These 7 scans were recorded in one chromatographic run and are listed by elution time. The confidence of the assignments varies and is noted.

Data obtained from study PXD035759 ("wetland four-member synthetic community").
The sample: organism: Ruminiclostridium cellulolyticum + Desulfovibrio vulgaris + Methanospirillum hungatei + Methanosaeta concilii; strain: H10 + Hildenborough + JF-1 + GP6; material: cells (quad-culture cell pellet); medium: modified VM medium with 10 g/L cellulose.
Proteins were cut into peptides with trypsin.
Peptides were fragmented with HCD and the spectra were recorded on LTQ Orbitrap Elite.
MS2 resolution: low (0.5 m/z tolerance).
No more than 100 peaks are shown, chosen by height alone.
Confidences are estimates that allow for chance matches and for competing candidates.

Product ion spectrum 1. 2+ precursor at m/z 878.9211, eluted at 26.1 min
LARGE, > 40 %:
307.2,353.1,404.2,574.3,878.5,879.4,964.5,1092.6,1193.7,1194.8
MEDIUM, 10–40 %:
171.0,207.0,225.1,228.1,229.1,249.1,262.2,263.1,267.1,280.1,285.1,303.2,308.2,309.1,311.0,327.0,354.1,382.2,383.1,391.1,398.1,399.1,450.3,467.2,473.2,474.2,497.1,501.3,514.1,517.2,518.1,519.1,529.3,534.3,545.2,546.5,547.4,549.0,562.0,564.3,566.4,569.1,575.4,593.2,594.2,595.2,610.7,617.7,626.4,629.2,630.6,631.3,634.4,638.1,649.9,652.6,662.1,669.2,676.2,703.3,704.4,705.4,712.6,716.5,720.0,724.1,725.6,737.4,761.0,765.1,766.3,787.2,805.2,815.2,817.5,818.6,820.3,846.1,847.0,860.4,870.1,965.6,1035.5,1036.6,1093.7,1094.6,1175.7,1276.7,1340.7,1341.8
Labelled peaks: 1092.6 y11+, 1193.7 y12+, 964.5 y9+, 574.3 y6+, 1194.8 y12+ M+1, 404.2 y4+, 1093.7 y11+ M+1, 965.6 y9+ M+1, 1035.5 y10+ or b10-H2O+, 228.1 b2+, 817.5 y8+, 303.2 y3+, 545.2 b5-H2O+, 517.2 y5+, 1340.7 y13+, 575.4 y6+ M+1, 703.3 b7-H2O+ or y7+, 1341.8 y13+ M+1, 765.1 y15++
Top candidate: INSTM(ox)TGAFNEGITGAR picked at isotope +1
Reliability: 99%
Intensity explained: 28%
Backbone bonds with an ion: 10 of 16

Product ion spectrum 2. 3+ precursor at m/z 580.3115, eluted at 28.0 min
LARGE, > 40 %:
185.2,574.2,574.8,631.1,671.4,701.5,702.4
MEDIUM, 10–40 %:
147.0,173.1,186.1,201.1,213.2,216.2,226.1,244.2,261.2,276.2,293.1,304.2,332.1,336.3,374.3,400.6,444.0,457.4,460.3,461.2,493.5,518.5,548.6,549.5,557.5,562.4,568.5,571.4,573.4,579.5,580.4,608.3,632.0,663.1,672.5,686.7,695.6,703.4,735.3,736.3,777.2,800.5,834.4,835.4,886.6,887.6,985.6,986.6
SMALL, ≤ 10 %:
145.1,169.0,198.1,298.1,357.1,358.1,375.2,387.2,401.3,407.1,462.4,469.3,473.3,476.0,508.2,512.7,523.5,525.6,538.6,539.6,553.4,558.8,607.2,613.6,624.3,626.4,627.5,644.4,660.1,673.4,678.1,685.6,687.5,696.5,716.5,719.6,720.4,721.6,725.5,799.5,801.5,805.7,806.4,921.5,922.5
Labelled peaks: 574.2 precursor-H2O+++, 671.4 y6+, 631.1 y11++, 672.5 y6+ M+1, 261.2 y2+, 695.6 y12++, 461.2 b8-H2O++ or b4-NH3+, 493.5 y9++, 886.6 y8+, 557.5 y10++, 735.3 b6-H2O+, 147.0 y1+, 777.2 y13++, 332.1 b3-NH3+, 887.6 y8+ M+1, 444.0 y8++, 336.3 y6++, 834.4 b7-H2O+, 374.3 y3+, 985.6 y9+, 608.3 b5-NH3+, 460.3 b4-H2O+, 244.2 y2-NH3+, 805.7 y14++, 607.2 b5-H2O+, 799.5 y7+, 473.3 y4+, 624.3 b11-H2O++, 169.0 b2-NH3+
Top candidate: QGYEFQVSKPTVINK picked at isotope +1
Reliability: 99%
Intensity explained: 38%
Backbone bonds with an ion: 13 of 14

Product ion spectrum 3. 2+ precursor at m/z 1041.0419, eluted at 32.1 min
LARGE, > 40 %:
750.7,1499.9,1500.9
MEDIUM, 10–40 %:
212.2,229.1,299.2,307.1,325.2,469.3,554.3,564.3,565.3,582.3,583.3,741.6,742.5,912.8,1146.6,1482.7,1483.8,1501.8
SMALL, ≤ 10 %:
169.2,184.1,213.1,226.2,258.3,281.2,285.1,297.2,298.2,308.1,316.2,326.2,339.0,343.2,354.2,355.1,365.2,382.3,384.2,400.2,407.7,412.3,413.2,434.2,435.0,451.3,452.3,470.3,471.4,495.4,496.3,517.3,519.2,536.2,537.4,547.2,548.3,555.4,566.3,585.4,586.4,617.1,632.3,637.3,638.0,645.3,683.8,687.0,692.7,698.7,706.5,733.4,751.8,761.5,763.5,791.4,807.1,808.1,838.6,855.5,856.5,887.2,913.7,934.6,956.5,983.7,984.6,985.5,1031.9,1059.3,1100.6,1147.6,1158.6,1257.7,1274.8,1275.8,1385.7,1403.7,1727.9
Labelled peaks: 1499.9 y14+, 1500.9 y14+ M+1, 750.7 y14++, 582.3 b6+, 325.2 y3-H2O+, 912.8 y17++, 1146.6 y11+, 554.3 a6+, 469.3 b5+, 564.3 b6-H2O+, 1482.7 y14-NH3+, 229.1 y2-NH3+, 583.3 b6+ M+1, 1483.8 y14-NH3+ M+1, 807.1 y15++, 1147.6 y11+ M+1, 585.4 y6+, 400.2 y4+, 452.3 b5-NH3+, 855.5 y9+, 343.2 y3+, 471.4 y5+, 1257.7 y12-NH3+, 470.3 b5+ M+1, 586.4 y6+ M+1, 451.3 b5-H2O+, 1385.7 y13-NH3+, 258.3 b3+, 382.3 y4-H2O+, 838.6 y9-NH3+
Top candidate: GISPNIPQQYQNGVNAGPVK
Reliability: 99%
Intensity explained: 56%
Backbone bonds with an ion: 9 of 19

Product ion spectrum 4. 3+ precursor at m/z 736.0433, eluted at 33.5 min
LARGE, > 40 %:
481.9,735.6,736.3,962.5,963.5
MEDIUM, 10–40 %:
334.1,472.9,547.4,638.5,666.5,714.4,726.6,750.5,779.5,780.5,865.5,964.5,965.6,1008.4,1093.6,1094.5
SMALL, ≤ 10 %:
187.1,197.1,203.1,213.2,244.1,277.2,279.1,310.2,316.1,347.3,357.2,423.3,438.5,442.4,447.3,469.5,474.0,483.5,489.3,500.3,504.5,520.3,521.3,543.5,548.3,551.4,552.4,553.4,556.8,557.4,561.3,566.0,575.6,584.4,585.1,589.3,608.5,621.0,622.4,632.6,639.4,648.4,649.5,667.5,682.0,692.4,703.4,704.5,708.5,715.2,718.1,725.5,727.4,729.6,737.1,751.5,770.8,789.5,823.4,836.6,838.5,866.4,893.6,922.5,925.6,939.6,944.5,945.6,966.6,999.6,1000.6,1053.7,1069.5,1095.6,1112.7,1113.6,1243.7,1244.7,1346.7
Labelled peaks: 962.5 y9+, 963.5 y9+ M+1, 481.9 y9++, 779.5 b7+, 1093.6 y10+, 965.6 b9+, 666.5 b6+, 334.1 b6++, 547.4 y10++, 638.5 a6+, 1094.5 y10+ M+1, 865.5 y8+, 750.5 y7+, 780.5 b7+ M+1, 1112.7 b10+, 521.3 y5+, 483.5 b9++, 1243.7 b11+, 944.5 y9-H2O+, 667.5 b6+ M+1, 622.4 b11++, 836.6 b8+, 621.0 y11++, 966.6 b9+ M+1, 1244.7 b11+ M+1, 347.3 y3+, 357.2 b3+
Top candidate: LDKPVIIGEM(ox)MPDTQSSSLK picked at isotope +1
Reliability: 99%
Intensity explained: 48%
Backbone bonds with an ion: 11 of 19

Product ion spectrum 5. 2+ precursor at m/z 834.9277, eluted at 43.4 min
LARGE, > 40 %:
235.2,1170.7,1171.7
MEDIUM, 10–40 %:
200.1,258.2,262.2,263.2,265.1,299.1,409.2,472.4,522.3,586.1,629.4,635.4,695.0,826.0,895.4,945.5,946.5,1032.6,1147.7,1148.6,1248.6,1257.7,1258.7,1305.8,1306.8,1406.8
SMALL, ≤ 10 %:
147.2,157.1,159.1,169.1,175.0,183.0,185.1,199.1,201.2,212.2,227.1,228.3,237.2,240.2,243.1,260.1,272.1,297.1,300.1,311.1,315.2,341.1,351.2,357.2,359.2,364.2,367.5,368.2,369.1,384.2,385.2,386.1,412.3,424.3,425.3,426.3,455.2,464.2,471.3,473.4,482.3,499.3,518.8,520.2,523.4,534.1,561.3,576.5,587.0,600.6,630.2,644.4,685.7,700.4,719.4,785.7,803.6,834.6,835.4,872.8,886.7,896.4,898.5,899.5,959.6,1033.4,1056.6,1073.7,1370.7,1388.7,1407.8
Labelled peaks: 235.2 a2+, 945.5 y8+, 263.2 b2+, 1406.8 y13+, 409.2 y3+, 1147.7 y10+ or b11+, 946.5 y8+ M+1, 695.0 y13-H2O++, 522.3 b5+ or y4+, 635.4 y5+, 1305.8 y12+, 1248.6 y11+, 1032.6 y9+, 262.2 y2+, 826.0 precursor-H2O++, 1306.8 y12+ M+1, 147.2 y1+, 364.2 b3+, 1407.8 b13+, 1033.4 y9+ M+1, 1388.7 y13-H2O+
Top candidate: VYTGTN(deam)SPNVLLFDK
Reliability: 95%
Intensity explained: 32%
Backbone bonds with an ion: 9 of 14

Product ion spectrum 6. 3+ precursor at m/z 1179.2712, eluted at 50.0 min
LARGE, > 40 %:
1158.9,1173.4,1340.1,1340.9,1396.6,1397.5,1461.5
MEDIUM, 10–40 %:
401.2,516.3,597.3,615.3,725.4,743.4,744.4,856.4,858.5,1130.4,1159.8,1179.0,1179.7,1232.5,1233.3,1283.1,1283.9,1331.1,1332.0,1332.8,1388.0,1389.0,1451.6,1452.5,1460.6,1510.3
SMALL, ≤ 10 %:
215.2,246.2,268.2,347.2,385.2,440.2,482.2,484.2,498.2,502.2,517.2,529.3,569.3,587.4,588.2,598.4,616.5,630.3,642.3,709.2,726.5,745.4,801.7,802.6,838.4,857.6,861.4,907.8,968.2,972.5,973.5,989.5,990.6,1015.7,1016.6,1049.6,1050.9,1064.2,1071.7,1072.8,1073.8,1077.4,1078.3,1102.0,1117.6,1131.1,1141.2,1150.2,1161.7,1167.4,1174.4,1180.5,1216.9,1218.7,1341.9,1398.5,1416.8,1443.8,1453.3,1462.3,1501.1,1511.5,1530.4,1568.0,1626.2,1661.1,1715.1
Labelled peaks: 1340.1 y25++, 1158.9 y22++, 1396.6 y26++, 1460.6 y27++, 1283.1 y24++, 1232.5 y23++, 743.4 b7+, 615.3 b6+, 1331.1 y25-H2O++, 1388.0 y26-H2O++, 856.4 b8+, 597.3 b6-H2O+, 1130.4 y21++, 1510.3 y28++, 744.4 b7+ M+1, 401.2 b4+, 858.5 y16++, 725.4 b7-H2O+, 516.3 b5+, 857.6 b8+ M+1, 1216.9 y11+, 1568.0 y29++, 989.5 y9+, 215.2 b2+, 838.4 b8-H2O+, 1073.8 y20++, 1218.7 b11+, 1661.1 y31++, 498.2 b5-H2O+, 347.2 y3+, 1416.8 y13+, 598.4 b6-H2O+ M+1, 1071.7 b10+, 1117.6 y10+, 517.2 b5+ M+1, 990.6 y9+ M+1, 268.2 b3-H2O+, 616.5 b6+ M+1, 246.2 y2+
Top candidate: LTADDVQINTFGNDSEVLN(deam)ASIVKQEGNTLTVK picked at isotope +1
Reliability: 55%
Other candidates: LTADDVQINTFGN(deam)DSEVLNASIVKQEGNTLTVK picked at isotope +1, 30%; LTADDVQINTFGNDSEVLNASIVKQEGNTLTVK picked at isotope +2, 5%
Either deamidation, or the instrument picked a heavier isotope.

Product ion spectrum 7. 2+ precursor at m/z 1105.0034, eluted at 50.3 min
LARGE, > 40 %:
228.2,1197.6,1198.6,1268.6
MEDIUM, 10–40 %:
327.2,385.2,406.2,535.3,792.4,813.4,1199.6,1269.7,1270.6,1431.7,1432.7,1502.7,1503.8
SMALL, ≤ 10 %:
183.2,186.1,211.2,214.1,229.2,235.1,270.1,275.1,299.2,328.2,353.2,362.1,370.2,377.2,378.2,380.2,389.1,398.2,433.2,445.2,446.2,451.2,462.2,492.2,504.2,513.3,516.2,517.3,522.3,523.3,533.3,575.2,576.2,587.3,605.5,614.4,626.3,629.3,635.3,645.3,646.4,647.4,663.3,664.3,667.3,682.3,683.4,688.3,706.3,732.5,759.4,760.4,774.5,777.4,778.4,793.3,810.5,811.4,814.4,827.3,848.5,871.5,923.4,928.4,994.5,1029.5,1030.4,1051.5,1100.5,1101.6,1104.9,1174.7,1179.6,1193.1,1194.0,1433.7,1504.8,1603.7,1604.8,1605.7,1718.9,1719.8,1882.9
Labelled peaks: 1197.6 y11+, 1198.6 y11+ M+1, 228.2 b2+, 1268.6 y12+, 1431.7 y13+, 1269.7 y12+ M+1, 1432.7 y13+ M+1, 327.2 b3+, 813.4 y7+, 406.2 y4+, 1502.7 y14+, 1503.8 y14+ M+1, 535.3 y5+, 664.3 y6-H2O+, 777.4 b7+, 1603.7 y15+, 682.3 y6+, 1604.8 y15+ M+1, 1029.5 y9+, 1718.9 y16+, 759.4 b7-H2O+, 923.4 b8-NH3+, 275.1 y3+, 928.4 y8+, 706.3 b6+, 605.5 b5+, 814.4 y7+ M+1, 1719.8 y16+ M+1, 778.4 b7+ M+1, 1030.4 y9+ M+1, 994.5 b9-NH3+, 587.3 b5-H2O+, 211.2 b2-NH3+, 299.2 a3+, 1100.5 y10+, 462.2 a4+, 688.3 b6-H2O+
Top candidate: INVYDTAYAPATDMFEMGAK picked at isotope +1
Reliability: 99%
Intensity explained: 62%
Backbone bonds with an ion: 16 of 19